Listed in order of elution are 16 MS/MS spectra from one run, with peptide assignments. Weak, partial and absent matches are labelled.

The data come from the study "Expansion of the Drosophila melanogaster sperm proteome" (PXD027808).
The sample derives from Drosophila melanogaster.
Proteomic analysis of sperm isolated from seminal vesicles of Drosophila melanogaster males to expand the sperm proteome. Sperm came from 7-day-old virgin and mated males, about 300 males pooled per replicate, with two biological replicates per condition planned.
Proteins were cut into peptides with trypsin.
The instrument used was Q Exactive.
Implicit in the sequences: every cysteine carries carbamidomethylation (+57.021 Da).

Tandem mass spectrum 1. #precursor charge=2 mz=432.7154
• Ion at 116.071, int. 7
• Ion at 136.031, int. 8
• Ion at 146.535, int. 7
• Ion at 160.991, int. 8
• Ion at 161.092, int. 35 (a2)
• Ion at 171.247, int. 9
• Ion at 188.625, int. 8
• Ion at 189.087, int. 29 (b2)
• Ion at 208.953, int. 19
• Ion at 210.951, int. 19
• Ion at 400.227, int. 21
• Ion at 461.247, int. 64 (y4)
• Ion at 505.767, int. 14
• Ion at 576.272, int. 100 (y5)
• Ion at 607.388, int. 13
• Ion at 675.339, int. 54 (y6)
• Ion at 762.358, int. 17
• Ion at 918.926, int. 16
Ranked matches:
1. TSVDGTQR at M+1, probability 80%

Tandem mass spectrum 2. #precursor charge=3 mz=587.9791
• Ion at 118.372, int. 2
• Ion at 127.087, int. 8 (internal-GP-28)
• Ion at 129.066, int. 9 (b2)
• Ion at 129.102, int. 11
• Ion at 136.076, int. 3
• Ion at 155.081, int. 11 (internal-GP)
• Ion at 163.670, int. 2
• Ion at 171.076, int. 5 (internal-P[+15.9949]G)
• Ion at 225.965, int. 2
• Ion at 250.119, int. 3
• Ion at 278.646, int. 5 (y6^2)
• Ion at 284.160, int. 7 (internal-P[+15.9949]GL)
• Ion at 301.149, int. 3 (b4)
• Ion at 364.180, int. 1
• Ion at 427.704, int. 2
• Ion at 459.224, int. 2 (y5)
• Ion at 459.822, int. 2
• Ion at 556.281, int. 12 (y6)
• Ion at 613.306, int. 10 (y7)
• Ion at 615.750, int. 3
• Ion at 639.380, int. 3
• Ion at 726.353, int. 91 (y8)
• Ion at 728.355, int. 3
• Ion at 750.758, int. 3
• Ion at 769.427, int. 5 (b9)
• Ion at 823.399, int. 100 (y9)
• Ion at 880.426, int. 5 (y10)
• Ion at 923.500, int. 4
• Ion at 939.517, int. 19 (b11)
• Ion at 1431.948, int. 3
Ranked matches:
1. AGATGKP[+15.9949]GLLGPP[+15.9949]GPP[+15.9949]GGGR, probability 35%

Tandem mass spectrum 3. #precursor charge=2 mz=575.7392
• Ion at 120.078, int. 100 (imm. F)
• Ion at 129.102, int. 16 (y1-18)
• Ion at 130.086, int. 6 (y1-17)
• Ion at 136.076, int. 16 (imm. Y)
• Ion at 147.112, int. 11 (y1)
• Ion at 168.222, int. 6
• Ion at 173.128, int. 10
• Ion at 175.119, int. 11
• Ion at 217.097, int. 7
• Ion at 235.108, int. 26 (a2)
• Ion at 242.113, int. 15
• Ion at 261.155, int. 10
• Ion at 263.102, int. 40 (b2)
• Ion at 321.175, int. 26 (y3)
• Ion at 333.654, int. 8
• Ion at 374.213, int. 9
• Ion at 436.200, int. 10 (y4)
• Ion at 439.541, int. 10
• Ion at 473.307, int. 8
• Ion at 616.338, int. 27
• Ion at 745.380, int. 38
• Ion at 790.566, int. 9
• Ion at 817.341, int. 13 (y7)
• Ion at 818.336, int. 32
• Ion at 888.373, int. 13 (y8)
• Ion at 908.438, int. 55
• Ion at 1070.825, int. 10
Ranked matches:
1. FDASMYN[+0.9840]SSK, probability 98%
PTMs: deamidation on N7; Calculated mass: 1149.4648 Da; Bond coverage: 5 of 9; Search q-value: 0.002

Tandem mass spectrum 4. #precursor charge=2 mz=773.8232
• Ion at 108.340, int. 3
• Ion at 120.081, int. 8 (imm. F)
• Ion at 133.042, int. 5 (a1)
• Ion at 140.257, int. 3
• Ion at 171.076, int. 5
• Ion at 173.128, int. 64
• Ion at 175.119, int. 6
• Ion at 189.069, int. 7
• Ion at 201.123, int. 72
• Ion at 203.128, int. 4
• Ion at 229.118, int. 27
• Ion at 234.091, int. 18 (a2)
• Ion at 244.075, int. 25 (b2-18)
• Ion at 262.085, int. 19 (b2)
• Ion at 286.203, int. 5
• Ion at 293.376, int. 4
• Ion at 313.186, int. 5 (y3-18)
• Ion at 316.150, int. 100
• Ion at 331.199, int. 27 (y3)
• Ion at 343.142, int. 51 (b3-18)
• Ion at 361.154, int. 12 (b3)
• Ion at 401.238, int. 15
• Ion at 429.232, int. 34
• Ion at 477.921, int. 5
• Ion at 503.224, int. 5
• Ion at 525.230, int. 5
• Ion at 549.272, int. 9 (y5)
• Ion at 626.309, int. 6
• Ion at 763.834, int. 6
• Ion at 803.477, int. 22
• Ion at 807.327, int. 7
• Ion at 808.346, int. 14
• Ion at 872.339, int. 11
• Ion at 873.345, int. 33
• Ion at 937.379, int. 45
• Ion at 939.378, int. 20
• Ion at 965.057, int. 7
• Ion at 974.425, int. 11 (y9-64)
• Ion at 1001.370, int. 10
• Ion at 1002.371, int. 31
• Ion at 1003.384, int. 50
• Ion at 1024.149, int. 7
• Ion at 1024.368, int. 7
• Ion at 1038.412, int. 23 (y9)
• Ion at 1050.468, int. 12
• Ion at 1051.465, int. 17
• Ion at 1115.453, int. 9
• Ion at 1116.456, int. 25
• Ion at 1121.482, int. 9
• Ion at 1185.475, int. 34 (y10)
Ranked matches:
1. CTVFCDDVAM[+15.9949]PSK at M+1, probability 85%
PTMs: oxidation on M10; Calculated mass: 1544.6309 Da; Bond coverage: 5 of 12; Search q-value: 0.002

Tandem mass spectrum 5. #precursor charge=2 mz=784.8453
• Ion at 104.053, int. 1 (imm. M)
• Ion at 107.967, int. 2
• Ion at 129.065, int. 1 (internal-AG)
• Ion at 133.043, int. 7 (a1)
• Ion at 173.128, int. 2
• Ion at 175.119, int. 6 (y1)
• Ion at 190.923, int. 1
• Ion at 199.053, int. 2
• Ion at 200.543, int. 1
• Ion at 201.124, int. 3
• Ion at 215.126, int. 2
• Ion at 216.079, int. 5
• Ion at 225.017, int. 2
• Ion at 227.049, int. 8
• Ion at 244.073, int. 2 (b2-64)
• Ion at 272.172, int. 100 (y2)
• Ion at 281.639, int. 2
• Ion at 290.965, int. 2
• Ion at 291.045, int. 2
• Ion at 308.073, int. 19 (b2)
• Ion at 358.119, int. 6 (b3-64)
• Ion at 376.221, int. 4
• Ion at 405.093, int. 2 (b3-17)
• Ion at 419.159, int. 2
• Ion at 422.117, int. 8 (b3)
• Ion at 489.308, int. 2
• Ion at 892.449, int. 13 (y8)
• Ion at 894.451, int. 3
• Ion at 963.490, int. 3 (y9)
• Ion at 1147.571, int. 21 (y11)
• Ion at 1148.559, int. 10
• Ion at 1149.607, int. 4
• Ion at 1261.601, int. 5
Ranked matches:
1. CM[+15.9949]NPSAGSFTIDPR, probability 90%
PTMs: oxidation on M2; Calculated mass: 1567.6759 Da; Bond coverage: 6 of 13; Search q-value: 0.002; Peptide ends: one end was not made by the enzyme

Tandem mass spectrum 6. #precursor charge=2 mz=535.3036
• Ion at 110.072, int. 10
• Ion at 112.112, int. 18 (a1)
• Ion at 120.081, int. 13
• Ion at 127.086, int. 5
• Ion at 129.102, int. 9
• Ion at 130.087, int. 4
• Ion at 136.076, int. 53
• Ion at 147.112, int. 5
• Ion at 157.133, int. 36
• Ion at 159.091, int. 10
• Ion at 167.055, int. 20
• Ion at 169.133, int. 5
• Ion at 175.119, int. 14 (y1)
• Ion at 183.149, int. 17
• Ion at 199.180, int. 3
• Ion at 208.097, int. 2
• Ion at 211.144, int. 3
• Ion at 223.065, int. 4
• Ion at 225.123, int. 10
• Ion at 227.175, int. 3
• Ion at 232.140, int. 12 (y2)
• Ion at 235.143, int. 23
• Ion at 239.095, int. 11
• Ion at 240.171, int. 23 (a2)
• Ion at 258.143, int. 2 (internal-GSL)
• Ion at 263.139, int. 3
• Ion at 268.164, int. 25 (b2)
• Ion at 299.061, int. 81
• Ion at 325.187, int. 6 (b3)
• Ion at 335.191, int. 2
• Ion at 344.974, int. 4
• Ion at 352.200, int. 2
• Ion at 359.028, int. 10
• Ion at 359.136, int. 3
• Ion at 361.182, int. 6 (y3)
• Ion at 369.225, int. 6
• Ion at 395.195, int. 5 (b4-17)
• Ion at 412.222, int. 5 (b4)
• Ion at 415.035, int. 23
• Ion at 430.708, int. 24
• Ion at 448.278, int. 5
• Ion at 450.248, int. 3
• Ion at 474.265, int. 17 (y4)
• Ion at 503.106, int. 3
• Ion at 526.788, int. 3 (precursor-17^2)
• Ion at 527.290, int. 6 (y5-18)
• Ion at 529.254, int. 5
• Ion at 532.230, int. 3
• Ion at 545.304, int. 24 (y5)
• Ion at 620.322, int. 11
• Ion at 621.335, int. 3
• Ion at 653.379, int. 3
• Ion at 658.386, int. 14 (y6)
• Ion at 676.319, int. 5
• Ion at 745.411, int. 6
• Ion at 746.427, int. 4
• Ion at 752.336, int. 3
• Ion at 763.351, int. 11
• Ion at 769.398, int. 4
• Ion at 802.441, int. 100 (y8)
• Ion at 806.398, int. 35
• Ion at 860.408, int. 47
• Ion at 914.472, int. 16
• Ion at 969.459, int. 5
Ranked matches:
1. [+26.0157]-IQGSLALEGR, probability 90%
PTMs: an acetaldehyde adduct on the N-terminus; Calculated mass: 1068.5928 Da; Bond coverage: 8 of 9; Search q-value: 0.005

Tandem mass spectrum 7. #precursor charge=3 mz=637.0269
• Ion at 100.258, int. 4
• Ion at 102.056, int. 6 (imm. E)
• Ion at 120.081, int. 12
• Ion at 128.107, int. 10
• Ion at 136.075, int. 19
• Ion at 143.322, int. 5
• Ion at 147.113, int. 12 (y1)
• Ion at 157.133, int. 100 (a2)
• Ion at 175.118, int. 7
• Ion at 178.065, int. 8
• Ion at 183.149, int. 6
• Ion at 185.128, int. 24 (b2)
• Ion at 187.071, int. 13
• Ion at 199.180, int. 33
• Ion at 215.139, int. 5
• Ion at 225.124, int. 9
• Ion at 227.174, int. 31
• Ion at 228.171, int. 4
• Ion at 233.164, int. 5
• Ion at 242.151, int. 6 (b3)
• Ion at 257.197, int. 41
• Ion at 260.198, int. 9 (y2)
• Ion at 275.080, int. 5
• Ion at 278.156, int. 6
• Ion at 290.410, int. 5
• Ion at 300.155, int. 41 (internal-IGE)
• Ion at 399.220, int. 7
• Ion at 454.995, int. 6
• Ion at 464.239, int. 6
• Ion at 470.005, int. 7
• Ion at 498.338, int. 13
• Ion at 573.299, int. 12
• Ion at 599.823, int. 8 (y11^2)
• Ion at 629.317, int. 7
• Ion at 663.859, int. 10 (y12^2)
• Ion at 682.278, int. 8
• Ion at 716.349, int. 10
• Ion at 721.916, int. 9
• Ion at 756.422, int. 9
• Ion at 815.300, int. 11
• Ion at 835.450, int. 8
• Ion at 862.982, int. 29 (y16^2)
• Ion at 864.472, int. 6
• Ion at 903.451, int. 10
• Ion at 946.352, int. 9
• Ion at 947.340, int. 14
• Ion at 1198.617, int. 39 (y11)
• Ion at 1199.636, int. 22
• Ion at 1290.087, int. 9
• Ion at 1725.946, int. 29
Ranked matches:
1. AIGEIVKPIN[+0.9840]DAAQEVIK, probability 55%
2. AIGEIVKPINDAAQ[+0.9840]EVIK, probability 5%

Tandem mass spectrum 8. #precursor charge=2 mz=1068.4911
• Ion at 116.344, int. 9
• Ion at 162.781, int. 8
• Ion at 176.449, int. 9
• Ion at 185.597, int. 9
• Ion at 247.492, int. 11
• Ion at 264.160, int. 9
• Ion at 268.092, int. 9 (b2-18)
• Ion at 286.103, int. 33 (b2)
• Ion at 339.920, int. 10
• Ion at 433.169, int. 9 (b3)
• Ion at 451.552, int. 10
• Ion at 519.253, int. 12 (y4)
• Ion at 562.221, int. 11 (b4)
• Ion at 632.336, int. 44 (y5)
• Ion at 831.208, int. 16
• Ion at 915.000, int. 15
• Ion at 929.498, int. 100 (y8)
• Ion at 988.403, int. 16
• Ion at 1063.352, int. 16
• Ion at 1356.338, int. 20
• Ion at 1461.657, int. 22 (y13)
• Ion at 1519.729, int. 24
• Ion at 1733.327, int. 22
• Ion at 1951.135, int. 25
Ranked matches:
1. [+42.0106]-ENFEIDNSTDPTVLNTER, probability 40%

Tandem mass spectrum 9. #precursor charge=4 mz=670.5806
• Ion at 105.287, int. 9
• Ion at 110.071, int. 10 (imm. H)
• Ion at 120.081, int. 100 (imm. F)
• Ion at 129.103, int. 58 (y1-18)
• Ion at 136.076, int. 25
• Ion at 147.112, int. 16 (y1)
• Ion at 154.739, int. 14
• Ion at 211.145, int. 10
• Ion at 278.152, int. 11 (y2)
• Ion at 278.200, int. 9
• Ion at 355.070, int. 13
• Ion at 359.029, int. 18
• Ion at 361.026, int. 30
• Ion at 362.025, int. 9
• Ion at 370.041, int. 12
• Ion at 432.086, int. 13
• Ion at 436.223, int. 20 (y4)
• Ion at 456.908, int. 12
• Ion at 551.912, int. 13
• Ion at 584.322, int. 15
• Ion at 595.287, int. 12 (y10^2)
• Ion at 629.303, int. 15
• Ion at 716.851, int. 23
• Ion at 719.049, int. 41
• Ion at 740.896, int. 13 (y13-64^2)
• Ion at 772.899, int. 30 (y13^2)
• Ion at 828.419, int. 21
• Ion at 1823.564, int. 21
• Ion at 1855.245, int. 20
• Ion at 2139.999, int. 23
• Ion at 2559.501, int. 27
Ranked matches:
1. IKNVEDCFQLLEEHM[+15.9949]VQISAMK at M+1, probability 55%

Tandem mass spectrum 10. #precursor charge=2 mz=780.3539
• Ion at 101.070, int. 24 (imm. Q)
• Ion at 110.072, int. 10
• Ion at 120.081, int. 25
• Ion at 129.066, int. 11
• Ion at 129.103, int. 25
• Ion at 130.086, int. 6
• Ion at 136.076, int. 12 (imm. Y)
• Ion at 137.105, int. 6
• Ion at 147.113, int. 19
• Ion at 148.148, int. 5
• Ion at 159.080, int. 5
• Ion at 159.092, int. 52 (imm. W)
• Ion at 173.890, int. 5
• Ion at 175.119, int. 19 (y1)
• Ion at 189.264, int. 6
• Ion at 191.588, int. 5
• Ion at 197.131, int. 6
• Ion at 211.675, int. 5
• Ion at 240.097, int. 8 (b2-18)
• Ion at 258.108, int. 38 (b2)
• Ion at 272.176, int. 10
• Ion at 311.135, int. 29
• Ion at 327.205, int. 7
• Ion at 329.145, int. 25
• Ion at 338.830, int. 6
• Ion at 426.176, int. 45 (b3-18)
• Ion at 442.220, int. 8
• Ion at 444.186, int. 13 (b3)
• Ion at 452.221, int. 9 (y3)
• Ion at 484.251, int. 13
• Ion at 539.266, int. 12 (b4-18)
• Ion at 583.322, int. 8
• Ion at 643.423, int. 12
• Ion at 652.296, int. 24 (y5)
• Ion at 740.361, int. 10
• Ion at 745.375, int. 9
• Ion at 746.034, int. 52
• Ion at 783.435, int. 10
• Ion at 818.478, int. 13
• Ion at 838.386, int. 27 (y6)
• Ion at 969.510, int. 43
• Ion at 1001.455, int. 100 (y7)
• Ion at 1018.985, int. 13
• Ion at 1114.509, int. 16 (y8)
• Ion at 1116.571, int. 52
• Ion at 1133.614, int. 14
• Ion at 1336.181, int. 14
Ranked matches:
1. EQWIYWAEYNR at M+2, probability 90%
PTMs: none; Calculated mass: 1556.7048 Da; Bond coverage: 7 of 10

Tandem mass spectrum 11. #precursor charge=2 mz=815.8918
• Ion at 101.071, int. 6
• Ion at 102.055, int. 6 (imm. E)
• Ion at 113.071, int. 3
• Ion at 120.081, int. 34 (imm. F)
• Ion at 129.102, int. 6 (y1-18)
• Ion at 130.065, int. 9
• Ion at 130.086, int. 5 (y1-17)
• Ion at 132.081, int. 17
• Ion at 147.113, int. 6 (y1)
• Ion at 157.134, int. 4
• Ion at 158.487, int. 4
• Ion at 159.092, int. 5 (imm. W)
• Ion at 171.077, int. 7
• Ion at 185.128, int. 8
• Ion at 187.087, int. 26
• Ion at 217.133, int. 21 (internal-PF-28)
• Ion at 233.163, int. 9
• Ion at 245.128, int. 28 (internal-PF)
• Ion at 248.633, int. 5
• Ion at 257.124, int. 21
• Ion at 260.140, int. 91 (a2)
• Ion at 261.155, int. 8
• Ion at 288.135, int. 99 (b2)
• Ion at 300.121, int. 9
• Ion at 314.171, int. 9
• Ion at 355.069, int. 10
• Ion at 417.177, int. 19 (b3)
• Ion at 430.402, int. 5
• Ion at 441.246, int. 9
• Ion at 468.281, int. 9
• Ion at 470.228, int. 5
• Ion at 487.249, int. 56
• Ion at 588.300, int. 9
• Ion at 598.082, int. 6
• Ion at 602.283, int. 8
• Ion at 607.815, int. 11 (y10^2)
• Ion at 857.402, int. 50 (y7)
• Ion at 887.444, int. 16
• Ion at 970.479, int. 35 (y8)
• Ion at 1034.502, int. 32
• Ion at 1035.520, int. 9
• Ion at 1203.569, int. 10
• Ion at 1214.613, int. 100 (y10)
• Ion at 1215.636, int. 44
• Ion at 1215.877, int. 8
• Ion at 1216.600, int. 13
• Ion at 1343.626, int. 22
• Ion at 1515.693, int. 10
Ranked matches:
1. TWEPFIFM[+31.9898]EASLK, probability 40%

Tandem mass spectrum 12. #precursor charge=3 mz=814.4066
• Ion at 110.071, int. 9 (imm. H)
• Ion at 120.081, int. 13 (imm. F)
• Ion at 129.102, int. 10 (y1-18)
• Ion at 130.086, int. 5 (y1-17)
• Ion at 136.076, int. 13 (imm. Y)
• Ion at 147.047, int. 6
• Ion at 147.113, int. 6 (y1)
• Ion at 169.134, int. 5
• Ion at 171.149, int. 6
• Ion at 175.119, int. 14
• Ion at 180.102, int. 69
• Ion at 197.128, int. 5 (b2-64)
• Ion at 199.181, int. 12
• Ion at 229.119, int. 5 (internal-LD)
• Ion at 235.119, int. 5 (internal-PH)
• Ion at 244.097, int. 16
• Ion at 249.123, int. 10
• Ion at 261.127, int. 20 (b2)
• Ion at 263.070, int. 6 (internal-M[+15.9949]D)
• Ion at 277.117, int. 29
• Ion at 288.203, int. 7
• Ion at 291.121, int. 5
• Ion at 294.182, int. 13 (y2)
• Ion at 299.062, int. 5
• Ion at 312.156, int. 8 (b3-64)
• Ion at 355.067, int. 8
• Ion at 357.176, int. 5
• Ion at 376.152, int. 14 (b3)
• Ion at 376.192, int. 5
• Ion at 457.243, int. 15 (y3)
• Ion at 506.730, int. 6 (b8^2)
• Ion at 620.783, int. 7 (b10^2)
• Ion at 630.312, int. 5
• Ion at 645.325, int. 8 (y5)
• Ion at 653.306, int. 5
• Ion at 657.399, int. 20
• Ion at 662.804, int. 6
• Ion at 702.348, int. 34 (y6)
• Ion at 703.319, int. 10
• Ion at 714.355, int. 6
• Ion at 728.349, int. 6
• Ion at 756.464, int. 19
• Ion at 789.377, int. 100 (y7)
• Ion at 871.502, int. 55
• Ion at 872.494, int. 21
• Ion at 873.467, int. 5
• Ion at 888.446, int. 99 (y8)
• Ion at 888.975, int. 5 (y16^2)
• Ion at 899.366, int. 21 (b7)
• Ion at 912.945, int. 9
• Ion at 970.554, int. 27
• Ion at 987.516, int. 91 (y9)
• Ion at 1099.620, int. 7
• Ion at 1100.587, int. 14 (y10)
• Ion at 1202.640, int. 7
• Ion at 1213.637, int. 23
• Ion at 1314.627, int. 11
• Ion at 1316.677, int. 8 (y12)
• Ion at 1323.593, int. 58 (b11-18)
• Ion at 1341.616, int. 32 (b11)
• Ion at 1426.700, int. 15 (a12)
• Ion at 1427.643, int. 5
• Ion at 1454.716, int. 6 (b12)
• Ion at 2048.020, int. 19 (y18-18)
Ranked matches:
1. LM[+15.9949]DW[+15.9949]SPHLLDTIVVSGSTYFK, probability 70%

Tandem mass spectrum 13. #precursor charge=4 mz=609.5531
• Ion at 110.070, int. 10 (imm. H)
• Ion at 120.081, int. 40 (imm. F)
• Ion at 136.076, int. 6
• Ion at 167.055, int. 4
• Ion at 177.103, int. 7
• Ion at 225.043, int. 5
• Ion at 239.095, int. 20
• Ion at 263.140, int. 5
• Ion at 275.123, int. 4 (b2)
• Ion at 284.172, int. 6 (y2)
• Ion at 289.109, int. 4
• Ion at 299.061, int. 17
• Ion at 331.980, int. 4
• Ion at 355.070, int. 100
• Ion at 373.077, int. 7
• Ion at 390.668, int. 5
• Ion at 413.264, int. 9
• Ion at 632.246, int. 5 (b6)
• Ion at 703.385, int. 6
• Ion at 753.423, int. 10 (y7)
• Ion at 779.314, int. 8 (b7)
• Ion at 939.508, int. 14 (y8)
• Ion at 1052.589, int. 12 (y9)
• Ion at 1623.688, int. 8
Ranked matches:
1. HHQN[+0.9840]GGFVGFDSVIWDVVGVHK, probability 85%
PTMs: deamidation on N4; Calculated mass: 2434.1818 Da; Bond coverage: 7 of 21

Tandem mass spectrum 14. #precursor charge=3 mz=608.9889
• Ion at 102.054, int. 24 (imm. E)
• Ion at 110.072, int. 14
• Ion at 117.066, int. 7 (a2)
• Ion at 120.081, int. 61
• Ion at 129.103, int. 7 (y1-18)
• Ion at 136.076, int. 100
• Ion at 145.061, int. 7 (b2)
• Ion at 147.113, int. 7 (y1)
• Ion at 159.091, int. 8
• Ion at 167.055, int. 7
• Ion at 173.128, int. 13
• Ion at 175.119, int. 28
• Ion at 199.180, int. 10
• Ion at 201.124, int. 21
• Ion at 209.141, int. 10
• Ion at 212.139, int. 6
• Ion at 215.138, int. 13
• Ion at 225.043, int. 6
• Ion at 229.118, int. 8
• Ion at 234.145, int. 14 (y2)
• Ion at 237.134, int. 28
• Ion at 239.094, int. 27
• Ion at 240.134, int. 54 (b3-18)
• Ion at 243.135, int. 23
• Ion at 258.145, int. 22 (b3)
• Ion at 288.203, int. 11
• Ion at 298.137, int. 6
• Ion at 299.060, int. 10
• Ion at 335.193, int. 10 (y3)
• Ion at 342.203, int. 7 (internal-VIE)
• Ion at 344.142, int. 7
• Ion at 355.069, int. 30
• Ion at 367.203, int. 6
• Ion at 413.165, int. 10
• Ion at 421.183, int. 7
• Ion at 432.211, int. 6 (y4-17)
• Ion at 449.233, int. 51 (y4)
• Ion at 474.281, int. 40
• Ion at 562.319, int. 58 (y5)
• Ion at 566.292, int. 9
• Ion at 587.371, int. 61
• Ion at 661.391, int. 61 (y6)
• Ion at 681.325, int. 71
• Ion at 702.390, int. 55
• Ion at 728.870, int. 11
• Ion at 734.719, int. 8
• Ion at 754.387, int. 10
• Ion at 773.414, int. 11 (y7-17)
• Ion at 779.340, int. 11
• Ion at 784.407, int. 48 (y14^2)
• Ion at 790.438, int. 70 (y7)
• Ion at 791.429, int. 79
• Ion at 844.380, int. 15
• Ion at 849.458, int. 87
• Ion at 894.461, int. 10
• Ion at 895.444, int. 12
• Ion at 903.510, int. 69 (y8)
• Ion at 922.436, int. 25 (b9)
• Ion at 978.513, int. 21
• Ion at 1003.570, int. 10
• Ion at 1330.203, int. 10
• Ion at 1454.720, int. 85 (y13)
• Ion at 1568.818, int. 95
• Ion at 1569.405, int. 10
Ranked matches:
1. GSLLDDVTVIEVLNTSK, carrying a sodium ion in place of a proton (+21.982 Da) at an undetermined site, probability 90%

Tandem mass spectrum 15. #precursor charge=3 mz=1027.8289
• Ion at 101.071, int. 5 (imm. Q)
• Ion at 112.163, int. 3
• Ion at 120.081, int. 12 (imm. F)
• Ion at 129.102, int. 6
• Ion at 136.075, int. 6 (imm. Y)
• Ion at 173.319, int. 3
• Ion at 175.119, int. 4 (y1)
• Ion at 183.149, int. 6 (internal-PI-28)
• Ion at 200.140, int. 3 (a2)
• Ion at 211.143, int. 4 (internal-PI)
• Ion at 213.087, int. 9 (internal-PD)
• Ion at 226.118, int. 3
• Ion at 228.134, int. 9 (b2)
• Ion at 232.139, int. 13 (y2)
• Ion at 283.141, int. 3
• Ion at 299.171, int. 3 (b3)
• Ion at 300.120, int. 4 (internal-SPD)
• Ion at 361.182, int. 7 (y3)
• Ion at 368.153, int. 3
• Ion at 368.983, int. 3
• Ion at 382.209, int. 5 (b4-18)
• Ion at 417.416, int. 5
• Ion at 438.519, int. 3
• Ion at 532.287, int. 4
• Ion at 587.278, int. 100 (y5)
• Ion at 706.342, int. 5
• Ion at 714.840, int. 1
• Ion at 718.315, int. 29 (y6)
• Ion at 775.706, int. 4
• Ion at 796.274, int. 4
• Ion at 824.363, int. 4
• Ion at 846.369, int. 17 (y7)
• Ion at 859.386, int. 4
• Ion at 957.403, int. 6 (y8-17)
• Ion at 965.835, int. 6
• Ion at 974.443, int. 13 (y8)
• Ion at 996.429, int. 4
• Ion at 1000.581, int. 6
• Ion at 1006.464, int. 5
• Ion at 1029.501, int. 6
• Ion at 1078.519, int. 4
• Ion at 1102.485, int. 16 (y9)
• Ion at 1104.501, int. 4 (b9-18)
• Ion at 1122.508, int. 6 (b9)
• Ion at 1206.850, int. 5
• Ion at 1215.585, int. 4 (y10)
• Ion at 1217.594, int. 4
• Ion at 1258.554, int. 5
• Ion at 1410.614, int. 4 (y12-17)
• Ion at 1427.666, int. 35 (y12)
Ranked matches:
1. VQATWMYLEPIFSSPDIQQQMPEEGR at M+1, probability 99%
PTMs: none; Calculated mass: 3079.4419 Da; Bond coverage: 13 of 25; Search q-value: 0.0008

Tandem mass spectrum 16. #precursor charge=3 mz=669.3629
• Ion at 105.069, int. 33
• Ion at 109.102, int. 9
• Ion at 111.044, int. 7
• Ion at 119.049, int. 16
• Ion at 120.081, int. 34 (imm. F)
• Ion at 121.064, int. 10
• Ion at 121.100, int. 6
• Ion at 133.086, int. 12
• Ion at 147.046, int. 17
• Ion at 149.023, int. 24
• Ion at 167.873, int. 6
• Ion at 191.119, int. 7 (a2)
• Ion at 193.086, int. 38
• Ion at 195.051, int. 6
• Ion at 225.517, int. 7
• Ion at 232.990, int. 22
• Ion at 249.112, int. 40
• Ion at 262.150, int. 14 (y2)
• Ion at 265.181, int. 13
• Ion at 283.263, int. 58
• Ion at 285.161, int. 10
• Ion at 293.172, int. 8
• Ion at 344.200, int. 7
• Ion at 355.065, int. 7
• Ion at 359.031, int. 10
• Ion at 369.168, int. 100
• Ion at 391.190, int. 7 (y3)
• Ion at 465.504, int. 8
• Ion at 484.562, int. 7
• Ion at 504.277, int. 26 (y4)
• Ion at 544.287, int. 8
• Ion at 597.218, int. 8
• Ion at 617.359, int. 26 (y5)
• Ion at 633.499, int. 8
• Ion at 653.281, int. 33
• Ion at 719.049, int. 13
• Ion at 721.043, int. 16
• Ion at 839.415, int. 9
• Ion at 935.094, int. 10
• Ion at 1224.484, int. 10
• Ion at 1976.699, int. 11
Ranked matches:
1. FAEPVVLNFEELLLESR at M+1, probability 85%
PTMs: none; Calculated mass: 2004.0568 Da; Bond coverage: 4 of 16; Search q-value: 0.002